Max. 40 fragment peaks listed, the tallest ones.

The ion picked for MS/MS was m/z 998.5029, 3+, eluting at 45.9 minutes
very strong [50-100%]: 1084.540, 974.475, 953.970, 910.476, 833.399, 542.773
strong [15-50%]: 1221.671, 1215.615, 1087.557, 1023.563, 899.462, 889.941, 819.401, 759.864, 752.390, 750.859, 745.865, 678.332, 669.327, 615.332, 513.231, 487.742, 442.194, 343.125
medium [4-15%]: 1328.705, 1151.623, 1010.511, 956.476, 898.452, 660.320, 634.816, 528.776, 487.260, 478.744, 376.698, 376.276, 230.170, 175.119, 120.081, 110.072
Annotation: 175.119 y1 +R, 678.332 y5, 974.475 y8 +PQA, 487.742 y8++, 1087.557 y9 +L, 1215.615 y10 +Q, 1328.705 y11 +L, 615.332 b3 +[TMT6plex]-EQQ, 752.390 b4 +H, 376.698 b4++, 899.462 b5 +F, 956.476 b6 +G, 478.744 b6++, 1084.540 b7 +Q, 542.773 b7++, 634.816 b9++ +PS, 759.864 b11++ +SY, 833.399 b12++ +F, 889.941 b13++ +L, 953.970 b14++ +Q, 1010.511 b15++ +L, 660.320 y5-H2O, 910.476 y8-CH4SO, 1023.563 y9-CH4SO, 1151.623 y10-CH4SO, 669.327 b10-H2O++, 750.859 b11-H2O++, 110.072 imm H, 120.081 imm F, 230.170 whole tag
Candidates:
1) [TMT6plex]-EQQHFGQPSSYFLQLPQAM[Oxidation]ELNR: 0.99
Calculated monoisotopic mass: 2992.4704 Da | Precursor error: +5.5 ppm | Share of listed intensity explained: 82% | Bonds covered: 13 of 22 | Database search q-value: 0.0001 | Taxon: Rattus norvegicus | Residues the ladder does not order: E1-Q3, P8-S9, S10-Y11, P16-A18, M19-N22

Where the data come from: The sample was sourced from Rattus norvegicus. Proteins were digested with trypsin. The mass spectrometer used was Q Exactive HF, with HCD as the fragmentation method.